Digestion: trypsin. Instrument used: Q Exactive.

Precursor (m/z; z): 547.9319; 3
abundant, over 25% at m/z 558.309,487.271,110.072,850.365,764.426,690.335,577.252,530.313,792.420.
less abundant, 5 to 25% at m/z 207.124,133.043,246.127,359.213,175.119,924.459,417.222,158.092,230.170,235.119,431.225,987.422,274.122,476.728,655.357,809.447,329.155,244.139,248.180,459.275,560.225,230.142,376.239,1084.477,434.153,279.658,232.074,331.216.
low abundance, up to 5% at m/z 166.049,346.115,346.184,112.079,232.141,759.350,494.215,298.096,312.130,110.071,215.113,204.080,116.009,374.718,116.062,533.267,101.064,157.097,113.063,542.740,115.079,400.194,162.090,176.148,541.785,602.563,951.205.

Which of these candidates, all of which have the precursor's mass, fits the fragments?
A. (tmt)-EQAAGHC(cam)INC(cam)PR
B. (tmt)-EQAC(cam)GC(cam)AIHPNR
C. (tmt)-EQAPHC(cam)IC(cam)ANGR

C
Looking at matched b and y ions, we get 6 for A, 7 for B and 18 for C.

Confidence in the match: very high, 99%
Matched peaks: imm. H (110.07), imm. C(cam) (133.04), y1-17 (158.09), y1 (175.12), int(C(cam)A-28) (204.08), int(PH-28) (207.12), y2-17 (215.11), intact tag (230.17), int(C(cam)A) (232.07), y2 (232.14), int(PH) (235.12), int(C(cam)I-28) (246.13), int(C(cam)I) (274.12), int(HC(cam)) (298.10), y3-17 (329.16), a1 (331.22), int(C(cam)AN) (346.12), y3 (346.18), b1 (359.21), y4-17 (400.19), y4 (417.22), int(C(cam)IC(cam)) (434.15), a2 (459.28), b6^2 (476.73), b2 (487.27), y8^2 (494.22), a3 (530.31), b7^2 (533.27), y9^2 (542.74), b3 (558.31), y5-17 (560.23), y5 (577.25), b4 (655.36), y6 (690.34), a5 (764.43), b5 (792.42), y7 (850.37), y8 (987.42), y9 (1084.48)